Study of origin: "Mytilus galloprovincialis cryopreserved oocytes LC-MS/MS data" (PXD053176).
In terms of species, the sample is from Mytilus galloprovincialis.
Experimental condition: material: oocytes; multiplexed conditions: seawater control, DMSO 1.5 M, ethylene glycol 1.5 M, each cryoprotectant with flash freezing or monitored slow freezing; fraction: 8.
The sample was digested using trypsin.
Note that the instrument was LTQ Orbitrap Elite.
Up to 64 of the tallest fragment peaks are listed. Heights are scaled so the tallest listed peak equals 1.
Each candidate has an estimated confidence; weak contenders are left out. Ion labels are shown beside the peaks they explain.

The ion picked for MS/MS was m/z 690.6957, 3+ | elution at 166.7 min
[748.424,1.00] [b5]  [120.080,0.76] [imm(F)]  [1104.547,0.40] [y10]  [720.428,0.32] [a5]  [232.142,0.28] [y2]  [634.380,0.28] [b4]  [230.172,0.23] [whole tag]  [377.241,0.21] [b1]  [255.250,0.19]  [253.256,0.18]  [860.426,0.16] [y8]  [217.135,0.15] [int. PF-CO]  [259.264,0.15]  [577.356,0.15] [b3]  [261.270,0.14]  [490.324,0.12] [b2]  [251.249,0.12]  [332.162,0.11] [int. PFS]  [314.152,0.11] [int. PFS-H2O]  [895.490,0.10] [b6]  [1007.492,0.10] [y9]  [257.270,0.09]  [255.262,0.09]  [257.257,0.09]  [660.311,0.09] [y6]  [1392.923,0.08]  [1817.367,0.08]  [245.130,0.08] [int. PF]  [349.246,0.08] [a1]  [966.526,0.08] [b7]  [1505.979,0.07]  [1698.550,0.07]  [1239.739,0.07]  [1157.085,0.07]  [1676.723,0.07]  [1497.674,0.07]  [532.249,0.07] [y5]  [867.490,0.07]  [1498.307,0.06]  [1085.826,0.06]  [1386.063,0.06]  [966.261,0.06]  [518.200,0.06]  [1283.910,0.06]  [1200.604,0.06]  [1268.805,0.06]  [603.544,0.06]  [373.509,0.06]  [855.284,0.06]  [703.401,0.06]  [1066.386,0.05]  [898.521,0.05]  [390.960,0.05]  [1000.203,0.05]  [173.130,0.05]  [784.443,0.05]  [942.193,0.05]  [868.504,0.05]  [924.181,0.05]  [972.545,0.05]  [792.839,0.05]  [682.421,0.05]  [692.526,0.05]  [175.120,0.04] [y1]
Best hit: [+229.1629]-FLSGNFAPFSIQANDGR
Match probability: 99%
Alternatives: none
Mods: a TMT 6/10/11-plex tag on the N-terminus; Chemical formula: C91[13C]4H141N24[15N]O27; Calculated monoisotopic mass: 2069.0533 Da; Share of listed intensity explained: 62%; Cleavages seen: 13 of 16; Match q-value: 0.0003; Source protein: Protocadherin Fat 4 (MGAL_10B063064, A0A8B6DLH2); Residues: 883-899; Organism: Mytilus galloprovincialis; Order not shown by the fragments: S10-I11, A13-D15